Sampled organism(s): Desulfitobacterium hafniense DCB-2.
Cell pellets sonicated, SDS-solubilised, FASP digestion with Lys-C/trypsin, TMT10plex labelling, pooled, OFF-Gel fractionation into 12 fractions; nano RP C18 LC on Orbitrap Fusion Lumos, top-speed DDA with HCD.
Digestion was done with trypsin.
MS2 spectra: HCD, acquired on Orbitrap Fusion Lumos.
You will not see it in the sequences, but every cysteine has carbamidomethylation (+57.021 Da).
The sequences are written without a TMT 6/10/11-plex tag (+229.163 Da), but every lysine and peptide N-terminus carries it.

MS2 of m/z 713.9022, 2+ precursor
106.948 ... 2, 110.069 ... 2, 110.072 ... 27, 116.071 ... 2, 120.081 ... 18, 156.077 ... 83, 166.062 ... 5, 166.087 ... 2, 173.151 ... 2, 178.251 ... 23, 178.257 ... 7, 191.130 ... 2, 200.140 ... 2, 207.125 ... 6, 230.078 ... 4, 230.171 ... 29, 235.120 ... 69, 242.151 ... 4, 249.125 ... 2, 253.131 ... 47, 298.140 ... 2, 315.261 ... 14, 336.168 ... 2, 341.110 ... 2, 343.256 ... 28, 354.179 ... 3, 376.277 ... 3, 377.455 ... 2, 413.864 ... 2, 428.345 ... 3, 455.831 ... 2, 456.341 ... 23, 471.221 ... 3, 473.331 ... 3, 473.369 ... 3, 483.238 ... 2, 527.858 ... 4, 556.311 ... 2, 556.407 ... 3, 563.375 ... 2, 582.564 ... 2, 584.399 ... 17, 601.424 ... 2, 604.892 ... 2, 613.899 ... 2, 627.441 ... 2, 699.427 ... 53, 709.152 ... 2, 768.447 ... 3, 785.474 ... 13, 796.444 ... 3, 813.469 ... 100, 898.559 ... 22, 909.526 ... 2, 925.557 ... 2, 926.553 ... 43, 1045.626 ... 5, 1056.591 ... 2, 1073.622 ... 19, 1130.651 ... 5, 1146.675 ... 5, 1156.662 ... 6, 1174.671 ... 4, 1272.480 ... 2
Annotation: 156.077 y1 +H, 253.131 y2 +P, 354.179 y3 +T, 343.256 b1 +I, 456.341 b2 +L, 584.399 b3 +Q, 699.427 b4 +D, 813.469 b5 +N, 926.553 b6 +I, 1073.622 b7 +F, 1174.671 b8 +T, 235.120 y2-H2O, 336.168 y3-H2O, 483.238 y4-H2O, 796.444 b5-NH3, 909.526 b6-NH3, 1056.591 b7-NH3, 1156.662 b8-H2O, 315.261 a1, 428.345 a2, 556.407 a3, 785.474 a5, 898.559 a6, 1045.626 a7, 1146.675 a8, 230.078 int DN, 242.151 int LQ, 249.125 int FT, 471.221 int LQDN, 110.072 imm H, 120.081 imm F, 230.171 whole tag
Suggested sequence: ILQDNIFTPH
Chance of being right: 0.99
Mods: only the fixed ones | Elemental formula: C63[13C]4H104N15[15N]O18 | Calculated mass: 1425.7819 Da | Precursor error: +5.6 ppm | Explained intensity: 86% | From protein: Polysaccharide biosynthesis protein CapD (Dhaf_4505, B8FWK8) | Residues: 120-129 | Precursor neutral mass: 1425.790 Da | Cleavage: one end was not made by the enzyme